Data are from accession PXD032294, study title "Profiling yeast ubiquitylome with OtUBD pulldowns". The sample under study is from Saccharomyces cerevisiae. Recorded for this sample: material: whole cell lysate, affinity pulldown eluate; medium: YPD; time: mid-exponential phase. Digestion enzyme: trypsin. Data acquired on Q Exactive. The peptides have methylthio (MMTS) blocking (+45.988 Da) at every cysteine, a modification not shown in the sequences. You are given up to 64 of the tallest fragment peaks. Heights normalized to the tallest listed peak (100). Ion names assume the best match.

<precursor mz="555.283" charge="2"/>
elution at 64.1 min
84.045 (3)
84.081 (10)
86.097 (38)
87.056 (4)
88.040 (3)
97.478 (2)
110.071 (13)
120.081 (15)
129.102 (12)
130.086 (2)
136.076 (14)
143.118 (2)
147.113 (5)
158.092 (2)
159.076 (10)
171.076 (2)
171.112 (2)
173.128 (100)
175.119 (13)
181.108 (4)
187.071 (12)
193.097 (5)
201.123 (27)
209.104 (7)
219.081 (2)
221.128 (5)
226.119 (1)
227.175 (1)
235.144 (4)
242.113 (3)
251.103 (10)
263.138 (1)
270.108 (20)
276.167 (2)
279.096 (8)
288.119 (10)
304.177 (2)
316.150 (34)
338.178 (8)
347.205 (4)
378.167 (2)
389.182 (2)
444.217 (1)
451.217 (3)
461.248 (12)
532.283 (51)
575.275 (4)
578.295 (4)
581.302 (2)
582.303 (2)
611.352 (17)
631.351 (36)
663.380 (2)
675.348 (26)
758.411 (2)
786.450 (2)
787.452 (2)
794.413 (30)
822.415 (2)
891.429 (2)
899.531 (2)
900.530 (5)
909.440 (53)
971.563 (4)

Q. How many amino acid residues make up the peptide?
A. It contains 10 residues.

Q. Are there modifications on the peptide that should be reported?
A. No, none to report.

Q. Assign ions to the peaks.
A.
mz,ion
173.128,a2
909.440,y8
532.283,y5
86.097,imm. L/I
631.351,y6
316.150,b3
794.413,y7
201.123,b2
136.076,imm. Y
175.119,y1
461.248,y4
251.103,internal DY-CO
279.096,internal DY
87.056,imm. N
235.144,internal YV-CO
347.205,y3
88.040,imm. D
378.167,internal DYV
143.118,internal VA-CO
158.092,y1-NH3
171.112,internal VA
276.167,y2
891.429,y8-H2O
444.217,y4-NH3
263.138,internal YV

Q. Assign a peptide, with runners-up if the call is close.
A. SLDYVANATR - firm

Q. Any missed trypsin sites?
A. There are none.

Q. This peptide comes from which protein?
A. tRNA (34-2'-O)-methyltransferase regulator RTT10 (RTT10, Q08924), residues 887 to 896.

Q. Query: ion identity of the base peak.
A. The ion at m/z 173.128 is a2, corresponding to the first 2 residues (SL), charge 1+, minus CO.